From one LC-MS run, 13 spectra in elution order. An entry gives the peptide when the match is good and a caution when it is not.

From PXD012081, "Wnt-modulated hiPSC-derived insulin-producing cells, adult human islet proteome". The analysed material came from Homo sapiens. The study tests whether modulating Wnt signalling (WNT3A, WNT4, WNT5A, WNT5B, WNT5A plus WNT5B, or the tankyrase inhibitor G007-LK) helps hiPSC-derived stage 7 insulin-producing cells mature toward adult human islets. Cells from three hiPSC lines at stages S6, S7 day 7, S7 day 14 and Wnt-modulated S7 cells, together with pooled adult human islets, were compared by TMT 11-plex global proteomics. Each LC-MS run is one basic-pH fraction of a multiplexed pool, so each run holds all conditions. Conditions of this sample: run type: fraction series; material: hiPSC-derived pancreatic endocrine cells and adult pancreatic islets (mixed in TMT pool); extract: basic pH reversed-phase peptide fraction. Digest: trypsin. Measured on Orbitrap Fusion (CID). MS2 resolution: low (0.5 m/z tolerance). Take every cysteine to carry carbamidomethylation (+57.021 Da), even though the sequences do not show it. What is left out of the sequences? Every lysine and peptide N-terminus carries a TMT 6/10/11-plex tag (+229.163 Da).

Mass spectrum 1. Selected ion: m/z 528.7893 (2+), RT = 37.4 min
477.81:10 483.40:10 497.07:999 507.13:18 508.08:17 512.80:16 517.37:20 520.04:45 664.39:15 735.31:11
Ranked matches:
1. VSTFAM[Oxidation]R (90%)
Theoretical neutral mass: 1055.5637 Da
Mass error: +0.4 ppm
Bonds covered: 1 of 6
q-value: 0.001
Taxon: Homo sapiens
Residues whose order the peaks leave open: V1-T3, F4-R7
Fragment matches: b_3 (517.37), prec-H2O++ (520.04)

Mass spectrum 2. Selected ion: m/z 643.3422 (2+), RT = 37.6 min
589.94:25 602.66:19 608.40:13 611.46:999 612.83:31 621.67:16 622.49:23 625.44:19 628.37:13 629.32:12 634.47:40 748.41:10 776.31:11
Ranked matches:
1. FAQTVM[Oxidation]TSR (60%)
Fragment matches: prec-H2O++ (634.47)

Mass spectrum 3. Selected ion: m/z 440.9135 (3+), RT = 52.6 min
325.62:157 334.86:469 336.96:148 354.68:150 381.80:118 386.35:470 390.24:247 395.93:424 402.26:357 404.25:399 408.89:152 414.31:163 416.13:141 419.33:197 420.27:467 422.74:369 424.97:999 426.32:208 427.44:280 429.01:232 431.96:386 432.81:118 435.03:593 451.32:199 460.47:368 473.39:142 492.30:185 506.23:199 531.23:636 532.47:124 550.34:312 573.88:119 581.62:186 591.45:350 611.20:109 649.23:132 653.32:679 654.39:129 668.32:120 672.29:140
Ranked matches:
1. YLFHEVQR (95%)
Theoretical neutral mass: 1319.7189 Da
Mass error: -0.2 ppm
Bonds covered: 5 of 7
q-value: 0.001
Taxon: Homo sapiens
Residues whose order the peaks leave open: Y1-L2, V6-Q7
Fragment matches: y_5++ (334.86), b_4++ (395.93), y_3 (402.26), prec-H2O+++ (435.03), b_5++ (460.47), b_2 (506.23), y_4 (531.23), b_7++ (573.88), b_3 (653.32), b_3 isotope (654.39), y_5 (668.32)

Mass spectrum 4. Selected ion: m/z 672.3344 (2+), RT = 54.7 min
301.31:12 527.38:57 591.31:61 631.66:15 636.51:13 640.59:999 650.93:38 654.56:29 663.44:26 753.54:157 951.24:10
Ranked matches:
1. VM[Oxidation]DWYQTR (60%)
Fragment matches: a_1 (301.31), b_3 (591.31), prec-H2O++ (663.44), y_5 (753.54)

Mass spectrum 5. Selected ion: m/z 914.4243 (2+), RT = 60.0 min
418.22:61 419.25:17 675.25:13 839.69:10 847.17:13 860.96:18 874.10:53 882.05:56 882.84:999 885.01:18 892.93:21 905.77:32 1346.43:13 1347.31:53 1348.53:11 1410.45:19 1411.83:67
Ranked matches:
1. STQEM[Oxidation]YFYDGVSR (90%)
Theoretical neutral mass: 1826.8348 Da
Mass error: -0.4 ppm
Bonds covered: 1 of 12
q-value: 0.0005
Taxon: Homo sapiens
Residues whose order the peaks leave open: S1-E4, M5-R13
Fragment matches: b_4 (675.25)

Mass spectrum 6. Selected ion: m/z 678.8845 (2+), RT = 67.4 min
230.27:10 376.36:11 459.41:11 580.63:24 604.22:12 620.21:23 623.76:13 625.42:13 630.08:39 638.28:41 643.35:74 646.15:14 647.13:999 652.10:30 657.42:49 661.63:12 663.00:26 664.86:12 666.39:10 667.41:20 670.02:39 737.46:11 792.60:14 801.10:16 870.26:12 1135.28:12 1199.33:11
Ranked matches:
1. FNETLM[Oxidation]K (90%)
Theoretical neutral mass: 1355.7525 Da
Mass error: +1.5 ppm
Bonds covered: 2 of 6
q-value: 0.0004
Taxon: Homo sapiens
Residues whose order the peaks leave open: F1-E3, T4-M6
Fragment matches: y_1 (376.36), b_3 (620.21), prec-H2O++ (670.02)

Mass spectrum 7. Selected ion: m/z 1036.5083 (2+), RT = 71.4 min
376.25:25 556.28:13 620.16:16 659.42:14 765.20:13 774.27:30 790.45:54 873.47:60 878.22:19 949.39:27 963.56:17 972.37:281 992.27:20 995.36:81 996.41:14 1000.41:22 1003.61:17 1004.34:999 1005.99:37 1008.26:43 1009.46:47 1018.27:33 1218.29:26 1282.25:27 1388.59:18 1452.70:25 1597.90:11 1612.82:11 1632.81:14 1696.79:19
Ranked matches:
1. DM[Oxidation]QPSM[Oxidation]ESDMALVK (85%)
Theoretical neutral mass: 2071.0041 Da
Mass error: -1.0 ppm
Bonds covered: 5 of 13
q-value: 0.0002
Taxon: Homo sapiens
Residues whose order the peaks leave open: D1-Q3, P4-E7, S8-D9, A11-V13
Fragment matches: y_1 (376.25), y_4 (659.42), y_5 (790.45), y_7 (992.27), b_9 (1282.25), y_11 (1452.70), b_13 (1696.79)

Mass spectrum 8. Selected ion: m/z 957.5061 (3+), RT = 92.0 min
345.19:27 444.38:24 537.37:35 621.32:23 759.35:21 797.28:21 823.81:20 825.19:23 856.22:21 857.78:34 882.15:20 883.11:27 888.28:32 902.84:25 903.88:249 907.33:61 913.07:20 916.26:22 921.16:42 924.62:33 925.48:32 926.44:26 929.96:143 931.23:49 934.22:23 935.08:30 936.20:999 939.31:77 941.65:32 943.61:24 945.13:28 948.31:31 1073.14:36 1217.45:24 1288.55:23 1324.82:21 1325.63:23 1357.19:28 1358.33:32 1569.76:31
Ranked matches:
1. DLTSLETTSEM[Oxidation]EAGSPENKK (90%)
Theoretical neutral mass: 2869.4835 Da
Mass error: +4.5 ppm
Bonds covered: 4 of 19
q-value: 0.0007
Taxon: Homo sapiens
Residues whose order the peaks leave open: L2-L5, E6-T7, T8-S15, P16-K20
Fragment matches: b_1 (345.19), y_5++ (537.37), b_5 (759.35), y_12-H2O++ (882.15), y_13++ (941.65)

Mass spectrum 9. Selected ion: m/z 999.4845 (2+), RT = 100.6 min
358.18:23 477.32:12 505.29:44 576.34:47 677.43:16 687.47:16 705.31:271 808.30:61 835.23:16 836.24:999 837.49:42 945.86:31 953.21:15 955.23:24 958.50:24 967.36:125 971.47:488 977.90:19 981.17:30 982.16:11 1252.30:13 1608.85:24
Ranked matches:
1. CPGSDVIMIESANYGR (60%)
Fragment matches: b_7 (958.50), y_15 (1608.85)

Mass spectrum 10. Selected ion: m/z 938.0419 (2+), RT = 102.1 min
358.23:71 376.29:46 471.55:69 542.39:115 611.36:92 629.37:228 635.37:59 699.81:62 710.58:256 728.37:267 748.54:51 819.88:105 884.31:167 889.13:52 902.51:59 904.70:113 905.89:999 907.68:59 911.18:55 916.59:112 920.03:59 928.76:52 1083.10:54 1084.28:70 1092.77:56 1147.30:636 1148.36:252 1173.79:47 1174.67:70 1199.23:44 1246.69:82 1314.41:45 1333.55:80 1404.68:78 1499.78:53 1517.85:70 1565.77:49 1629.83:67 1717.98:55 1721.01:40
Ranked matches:
1. QLASVPSSQLCVK (99%)
Theoretical neutral mass: 1874.0701 Da
Mass error: -0.5 ppm
Bonds covered: 8 of 12
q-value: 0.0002
Taxon: Homo sapiens
Residues whose order the peaks leave open: P6-Q9, C11-V12
Fragment matches: y_1 (376.29), b_2 (471.55), b_3 (542.39), b_4-H2O (611.36), b_4 (629.37), y_3 (635.37), b_5-H2O (710.58), b_5 (728.37), y_4 (748.54), y_8 (1147.30), y_8 isotope (1148.36), y_9 (1246.69), y_10 (1333.55), y_11 (1404.68), y_12 (1517.85)

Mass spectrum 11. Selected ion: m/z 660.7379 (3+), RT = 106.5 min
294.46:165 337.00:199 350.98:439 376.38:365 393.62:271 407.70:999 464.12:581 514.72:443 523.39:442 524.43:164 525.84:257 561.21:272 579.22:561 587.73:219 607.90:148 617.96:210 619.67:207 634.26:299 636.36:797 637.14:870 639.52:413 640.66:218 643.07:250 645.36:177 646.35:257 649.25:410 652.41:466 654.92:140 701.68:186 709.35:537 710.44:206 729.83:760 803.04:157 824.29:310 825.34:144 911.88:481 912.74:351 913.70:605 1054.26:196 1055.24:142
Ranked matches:
1. KIIITEDGEFK (99%)
Theoretical neutral mass: 1979.1912 Da
Mass error: +0.4 ppm
Bonds covered: 10 of 10
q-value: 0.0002
Taxon: Homo sapiens
Residues whose order the peaks leave open: none
Fragment matches: b_1++ (294.46), b_2++ (350.98), y_1 (376.38), b_3++ (407.70), b_4++ (464.12), b_5++ (514.72), y_2 (523.39), y_2 isotope (524.43), b_6++ (579.22), b_7++ (636.36), y_3 (652.41), prec-H2O+++ (654.92), y_4 (709.35), y_4 isotope (710.44), b_9++ (729.83), b_10++ (803.04), y_5 (824.29), y_5 isotope (825.34)

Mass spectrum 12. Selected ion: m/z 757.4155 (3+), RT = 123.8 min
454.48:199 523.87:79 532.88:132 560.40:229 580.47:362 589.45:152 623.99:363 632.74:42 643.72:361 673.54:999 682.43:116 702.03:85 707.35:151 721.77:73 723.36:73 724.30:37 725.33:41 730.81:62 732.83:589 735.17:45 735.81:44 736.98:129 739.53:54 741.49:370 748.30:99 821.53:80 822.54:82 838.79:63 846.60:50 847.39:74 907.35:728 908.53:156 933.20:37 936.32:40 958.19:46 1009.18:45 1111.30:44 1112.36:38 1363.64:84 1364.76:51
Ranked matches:
1. TTIAAM[Oxidation]ETISVPSYPSK (60%)
Fragment matches: y_6++ (454.48), b_8-H2O++ (523.87), b_8++ (532.88), y_3 (560.40), b_9-H2O++ (580.47), b_9++ (589.45), b_10-H2O++ (623.99), b_10++ (632.74), b_11-H2O++ (673.54), b_11++ (682.43), b_12-H2O++ (721.77), y_4 (723.36), y_4 isotope (724.30), b_12++ (730.81), y_6 (907.35), y_6 isotope (908.53), b_11 (1363.64), b_11 isotope (1364.76)

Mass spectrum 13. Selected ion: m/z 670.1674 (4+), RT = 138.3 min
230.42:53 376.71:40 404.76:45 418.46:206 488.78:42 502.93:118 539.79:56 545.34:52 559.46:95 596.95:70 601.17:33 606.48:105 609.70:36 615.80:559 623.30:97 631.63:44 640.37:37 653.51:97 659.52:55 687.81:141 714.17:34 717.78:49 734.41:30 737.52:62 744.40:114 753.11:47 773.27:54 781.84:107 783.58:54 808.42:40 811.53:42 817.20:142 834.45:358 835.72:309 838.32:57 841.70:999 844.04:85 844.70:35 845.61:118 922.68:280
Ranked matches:
1. TFKPAIQELKPPTYK (99%)
Theoretical neutral mass: 2676.6390 Da
Mass error: +0.6 ppm
Bonds covered: 9 of 14
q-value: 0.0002
Taxon: Homo sapiens
Residues whose order the peaks leave open: T1-K3, P4-A5, T13-K15
Fragment matches: b_3++ (418.46), b_10+++ (615.80), b_7++ (623.30), y_3 (640.37), b_8++ (687.81), y_8++ (717.78), y_4 (737.52), b_9++ (744.40), y_9++ (781.84), y_5 (834.45), b_3 (835.72), y_10++ (838.32)